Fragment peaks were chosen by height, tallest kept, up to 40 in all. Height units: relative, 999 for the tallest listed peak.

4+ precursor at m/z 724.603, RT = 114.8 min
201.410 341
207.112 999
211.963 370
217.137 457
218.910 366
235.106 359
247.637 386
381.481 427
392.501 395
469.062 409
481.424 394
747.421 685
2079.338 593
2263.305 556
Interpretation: SFEDITHNIETQEYQVVDVRPYGR, probability 60%
Interpreted peaks:
mz,ion
747.421,y6
235.106,b2
207.112,a2

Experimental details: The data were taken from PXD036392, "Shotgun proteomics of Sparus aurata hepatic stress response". The sample analysed here came from Sparus aurata. Label-free shotgun proteomics of gilthead seabream liver to characterise the hepatic stress response. Three separate trials (overcrowding, repeated net handling with air exposure, and hypoxia) each compared a control group with a challenged group in triplicate tanks, with two fish sampled per tank. Enzyme used for proteolysis: trypsin. MS used: Q Exactive.